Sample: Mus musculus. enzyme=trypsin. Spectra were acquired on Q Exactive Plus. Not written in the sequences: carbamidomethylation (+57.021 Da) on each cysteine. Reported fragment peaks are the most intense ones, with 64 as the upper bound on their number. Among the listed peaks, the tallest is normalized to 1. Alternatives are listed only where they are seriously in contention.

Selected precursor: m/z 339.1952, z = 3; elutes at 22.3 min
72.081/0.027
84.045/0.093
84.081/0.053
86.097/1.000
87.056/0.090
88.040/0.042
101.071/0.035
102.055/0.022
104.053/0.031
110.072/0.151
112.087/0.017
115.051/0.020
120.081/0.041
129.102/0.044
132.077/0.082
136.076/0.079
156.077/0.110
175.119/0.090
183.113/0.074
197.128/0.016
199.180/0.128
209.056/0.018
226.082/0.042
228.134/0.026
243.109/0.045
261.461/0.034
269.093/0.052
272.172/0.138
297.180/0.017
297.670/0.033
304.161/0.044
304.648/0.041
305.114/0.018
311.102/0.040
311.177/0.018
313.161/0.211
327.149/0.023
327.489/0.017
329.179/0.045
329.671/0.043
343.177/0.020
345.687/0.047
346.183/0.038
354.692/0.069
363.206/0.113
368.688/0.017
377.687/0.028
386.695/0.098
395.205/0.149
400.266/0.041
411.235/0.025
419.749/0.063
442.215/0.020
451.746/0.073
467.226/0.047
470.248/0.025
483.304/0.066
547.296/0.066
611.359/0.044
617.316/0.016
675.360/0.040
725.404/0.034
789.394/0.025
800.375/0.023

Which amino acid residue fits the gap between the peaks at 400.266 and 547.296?
gap=147.030; residue=methionine (M) with oxidation; residue mass=147.035

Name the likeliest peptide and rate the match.
IINQM[Oxidation]KPR, 99%

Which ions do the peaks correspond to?
84.045	imm Q-NH3
84.081	imm K-NH3
86.097	imm L/I
87.056	imm N
101.071	imm Q
104.053	imm M
112.087	imm R-NH3
175.119	y1
199.180	a2
228.134	IN internal
243.109	NQ internal
272.172	y2
329.671	y5-NH3 2+
363.206	y6-CH4SO 2+
386.695	y6-NH3 2+
395.205	y6 2+
400.266	y3
419.749	y7-CH4SO 2+
451.746	y7 2+
483.304	y4-CH4SO
547.296	y4
611.359	y5-CH4SO
675.360	y5
725.404	y6-CH4SO

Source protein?
Cleavage and polyadenylation specificity factor subunit 2 (Cpsf2, O35218), residues 552 to 559.

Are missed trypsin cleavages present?
No site was missed.

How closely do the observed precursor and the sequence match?
Theoretical m/z 339.1954; mass error -0.7 ppm.

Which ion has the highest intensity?
The ion imm L/I accounts for m/z 86.097: the immonium ion of leucine or isoleucine.